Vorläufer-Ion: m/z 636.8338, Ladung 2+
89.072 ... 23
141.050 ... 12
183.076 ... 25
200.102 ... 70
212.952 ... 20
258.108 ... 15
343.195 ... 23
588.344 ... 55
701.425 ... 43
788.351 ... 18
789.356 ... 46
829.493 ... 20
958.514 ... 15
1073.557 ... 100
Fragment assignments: b(2)-NH3 = 183.076 | b(2) = 200.102 | internal EQ = 258.108 | internal QIT = 343.195 | y(5) = 588.344 | y(6) = 701.425 | y(7) = 829.493 | y(8) = 958.514 | y(9) = 1073.557
Proposed peptides:
- AQDEQITQLAR (prob. 99%)
Formula: C52H89N17O20
Precursor mass error: +4.8 ppm
Explained intensity: 76%
Backbone bonds with an ion: 5 of 10
Protein: DUF2304 domain-containing protein (NMQ05_11425, A0ACD4B347)
Measured neutral mass: 1271.653 Da
Residues the ladder does not order: A1-Q2, T7-R11

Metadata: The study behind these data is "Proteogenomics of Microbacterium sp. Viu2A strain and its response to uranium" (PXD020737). Origin (species): Microbacterium sp. Sample conditions: strain: Viu2A. The sample was digested using trypsin. Analysis was carried out on Q Exactive HF.